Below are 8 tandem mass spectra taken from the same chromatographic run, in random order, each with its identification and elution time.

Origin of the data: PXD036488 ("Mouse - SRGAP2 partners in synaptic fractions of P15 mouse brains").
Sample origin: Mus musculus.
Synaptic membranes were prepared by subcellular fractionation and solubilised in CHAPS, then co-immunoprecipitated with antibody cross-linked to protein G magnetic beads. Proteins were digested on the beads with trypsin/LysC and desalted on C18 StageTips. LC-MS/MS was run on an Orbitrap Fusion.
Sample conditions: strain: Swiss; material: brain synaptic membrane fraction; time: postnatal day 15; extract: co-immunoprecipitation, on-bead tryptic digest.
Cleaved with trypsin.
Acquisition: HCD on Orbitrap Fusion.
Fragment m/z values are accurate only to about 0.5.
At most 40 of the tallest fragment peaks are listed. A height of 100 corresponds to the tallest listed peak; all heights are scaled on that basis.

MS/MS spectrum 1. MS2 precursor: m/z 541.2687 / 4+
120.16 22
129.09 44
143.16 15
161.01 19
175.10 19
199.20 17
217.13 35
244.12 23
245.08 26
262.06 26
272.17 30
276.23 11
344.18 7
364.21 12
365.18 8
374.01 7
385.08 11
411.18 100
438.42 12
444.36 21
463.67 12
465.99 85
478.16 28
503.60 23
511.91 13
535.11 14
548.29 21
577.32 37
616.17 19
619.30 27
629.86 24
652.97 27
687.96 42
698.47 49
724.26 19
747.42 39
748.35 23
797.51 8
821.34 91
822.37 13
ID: TSQDHVDEEVFKQAYIPR
ID confidence: almost certain
Peak labels:
* 175.10 = y(1)
* 272.17 = y(2)
* 548.29 = y(4)
* 619.30 = y(5)
* 747.42 = y(6)
* 374.01 = y(6)^2
* 438.42 = y(7)^2
* 511.91 = y(8)^2
* 797.51 = y(13)^2
* 616.17 = y(15)^3
* 687.96 = y(17)^3
* 161.01 = a(2)
* 120.16 = imm(F)
* 748.35 = y(6) iso1
Eluted at 40.6 min

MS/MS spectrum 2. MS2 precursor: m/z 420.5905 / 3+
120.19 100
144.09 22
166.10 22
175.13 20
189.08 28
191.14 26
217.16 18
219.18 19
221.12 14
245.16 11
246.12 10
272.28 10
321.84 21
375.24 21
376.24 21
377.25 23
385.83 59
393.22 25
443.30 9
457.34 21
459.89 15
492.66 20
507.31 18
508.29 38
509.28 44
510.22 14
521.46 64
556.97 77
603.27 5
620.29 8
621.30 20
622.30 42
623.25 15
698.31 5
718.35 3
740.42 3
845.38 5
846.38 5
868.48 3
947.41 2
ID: FAGVDIRVRVK
ID confidence: almost certain
Peak labels:
* 385.83 = y(6)^2
* 443.30 = y(7)^2
* 492.66 = y(8)^2
* 521.46 = y(9)^2
* 556.97 = y(10)^2
* 219.18 = b(2)
* 375.24 = b(4)
* 603.27 = b(6)
* 508.29 = b(9)^2
* 868.48 = y(7)-17
* 191.14 = a(2)
* 120.19 = imm(F)
Eluted at 27.1 min

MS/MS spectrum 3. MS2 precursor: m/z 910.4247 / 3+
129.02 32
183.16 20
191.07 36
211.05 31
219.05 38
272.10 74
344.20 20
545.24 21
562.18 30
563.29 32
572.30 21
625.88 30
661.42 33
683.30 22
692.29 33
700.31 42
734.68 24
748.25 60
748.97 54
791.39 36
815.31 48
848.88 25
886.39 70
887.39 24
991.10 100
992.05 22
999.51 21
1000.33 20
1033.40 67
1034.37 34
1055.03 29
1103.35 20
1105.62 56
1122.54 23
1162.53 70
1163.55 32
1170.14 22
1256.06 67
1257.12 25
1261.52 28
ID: M(+15.99)AGDETQPTRFAFVEFADQNSVPR
ID confidence: almost certain
Peak labels:
* 272.10 = y(2)
* 572.30 = y(5)
* 700.31 = y(6)
* 815.31 = y(7)
* 886.39 = y(8)
* 1033.40 = y(9)
* 1162.53 = y(10)
* 1261.52 = y(11)
* 991.10 = y(17)^2
* 1055.03 = y(18)^2
* 1105.62 = y(19)^2
* 1170.14 = y(20)^2
* 1256.06 = y(22)^2
* 219.05 = b(2)
* 1103.35 = b(10)
* 625.88 = b(11)^2
* 661.42 = b(12)^2
* 734.68 = b(13)^2
* 848.88 = b(15)^2
* 683.30 = y(6)-17
* 191.07 = a(2)
* 887.39 = y(8) iso1
* 1034.37 = y(9) iso1
* 1163.55 = y(10) iso1
Eluted at 68.3 min

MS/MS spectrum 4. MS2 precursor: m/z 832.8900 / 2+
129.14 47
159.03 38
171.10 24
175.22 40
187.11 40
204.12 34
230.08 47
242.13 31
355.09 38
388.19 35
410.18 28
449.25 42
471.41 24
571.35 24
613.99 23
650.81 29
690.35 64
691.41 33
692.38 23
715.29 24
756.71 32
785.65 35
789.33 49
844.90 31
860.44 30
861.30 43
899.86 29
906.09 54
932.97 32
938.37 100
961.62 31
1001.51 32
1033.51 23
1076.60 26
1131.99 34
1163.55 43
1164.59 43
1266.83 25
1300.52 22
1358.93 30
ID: NDGSQSDTAVGALGTSGK
ID confidence: almost certain
Peak labels:
* 204.12 = y(2)
* 449.25 = y(5)
* 690.35 = y(8)
* 789.33 = y(9)
* 860.44 = y(10)
* 961.62 = y(11)
* 1076.60 = y(12)
* 1163.55 = y(13)
* 230.08 = b(2)
* 129.14 = y(1)-18
* 187.11 = y(2)-17
* 571.35 = b(6)-18
* 691.41 = y(8) iso1
Eluted at 19.0 min

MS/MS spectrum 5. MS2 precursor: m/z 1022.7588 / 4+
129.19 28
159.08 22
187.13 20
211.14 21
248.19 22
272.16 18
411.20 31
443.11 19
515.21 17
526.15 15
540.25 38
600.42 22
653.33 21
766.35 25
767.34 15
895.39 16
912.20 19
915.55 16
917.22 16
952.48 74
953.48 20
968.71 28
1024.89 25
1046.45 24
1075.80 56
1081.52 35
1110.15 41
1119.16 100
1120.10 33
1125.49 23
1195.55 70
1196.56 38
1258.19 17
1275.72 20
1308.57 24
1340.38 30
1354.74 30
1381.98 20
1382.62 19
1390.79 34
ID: WLKSPTTPVDPERQWNLTSPSEETLNEGEILEYTK
ID confidence: almost certain
Peak labels:
* 248.19 = y(2)
* 411.20 = y(3)
* 540.25 = y(4)
* 653.33 = y(5)
* 766.35 = y(6)
* 895.39 = y(7)
* 952.48 = y(8)
* 1081.52 = y(9)
* 1195.55 = y(10)
* 1308.57 = y(11)
* 515.21 = b(4)
* 968.71 = b(16)^2
* 1024.89 = b(17)^2
* 1075.80 = b(18)^2
* 1119.16 = b(19)^2
* 1275.72 = b(22)^2
* 1340.38 = b(23)^2
* 1390.79 = b(24)^2
* 1046.45 = b(27)^3
* 1110.15 = b(19)-18^2
* 272.16 = a(2)
* 159.08 = imm(W)
* 767.34 = y(6) iso1
* 953.48 = y(8) iso1
* 1196.56 = y(10) iso1
Eluted at 79.0 min

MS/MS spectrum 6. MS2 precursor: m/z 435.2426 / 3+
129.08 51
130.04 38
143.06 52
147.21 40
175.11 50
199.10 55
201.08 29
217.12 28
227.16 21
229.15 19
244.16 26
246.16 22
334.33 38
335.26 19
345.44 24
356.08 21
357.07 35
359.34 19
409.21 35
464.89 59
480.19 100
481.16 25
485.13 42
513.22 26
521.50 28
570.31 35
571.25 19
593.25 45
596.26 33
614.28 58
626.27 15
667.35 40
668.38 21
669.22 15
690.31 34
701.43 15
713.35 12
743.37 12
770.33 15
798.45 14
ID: DARGLTPLAYAR
ID confidence: almost certain
Peak labels:
* 175.11 = y(1)
* 246.16 = y(2)
* 409.21 = y(3)
* 480.19 = y(4)
* 593.25 = y(5)
* 690.31 = y(6)
* 201.08 = b(4)^2
* 513.22 = b(5)
* 614.28 = b(6)
* 356.08 = b(7)^2
* 229.15 = y(2)-17
Eluted at 35.9 min

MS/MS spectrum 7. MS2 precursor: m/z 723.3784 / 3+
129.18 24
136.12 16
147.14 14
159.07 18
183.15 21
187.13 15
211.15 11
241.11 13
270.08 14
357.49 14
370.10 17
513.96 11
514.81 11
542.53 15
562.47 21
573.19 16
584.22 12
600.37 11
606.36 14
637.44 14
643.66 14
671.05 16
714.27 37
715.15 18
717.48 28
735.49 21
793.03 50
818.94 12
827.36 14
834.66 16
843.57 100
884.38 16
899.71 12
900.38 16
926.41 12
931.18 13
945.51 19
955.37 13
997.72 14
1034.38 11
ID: (-17.03)-QEELTDEEKEIINRVIAR
ID confidence: almost certain
Peak labels:
* 542.53 = y(9)^2
* 606.36 = y(10)^2
* 671.05 = y(11)^2
* 735.49 = y(12)^2
* 793.03 = y(13)^2
* 843.57 = y(14)^2
* 900.38 = y(15)^2
* 643.66 = y(16)^3
* 241.11 = b(2)
* 370.10 = b(3)
* 584.22 = b(5)
* 997.72 = b(17)^2
* 834.66 = y(14)-18^2
* 717.48 = p-18^3
Eluted at 83.4 min

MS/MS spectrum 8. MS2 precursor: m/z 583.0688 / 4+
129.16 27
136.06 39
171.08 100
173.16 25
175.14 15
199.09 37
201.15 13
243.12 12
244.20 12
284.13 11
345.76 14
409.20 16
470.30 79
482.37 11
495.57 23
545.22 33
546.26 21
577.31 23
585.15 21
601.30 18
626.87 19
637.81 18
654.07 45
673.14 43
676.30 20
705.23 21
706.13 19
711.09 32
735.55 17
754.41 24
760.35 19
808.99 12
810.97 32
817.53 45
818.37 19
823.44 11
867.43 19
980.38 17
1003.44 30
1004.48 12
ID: VVNGPEILNKYVGESEANIRK
ID confidence: almost certain
Peak labels:
* 601.30 = y(5)
* 817.53 = y(7)
* 409.20 = y(7)^2
* 1003.44 = y(9)
* 754.41 = y(13)^2
* 810.97 = y(14)^2
* 867.43 = y(15)^2
* 980.38 = y(17)^2
* 654.07 = y(17)^3
* 673.14 = y(18)^3
* 711.09 = y(19)^3
* 199.09 = b(2)
* 171.08 = a(2)
* 136.06 = imm(Y)
* 818.37 = y(7) iso1
* 1004.48 = y(9) iso1
Eluted at 49.0 min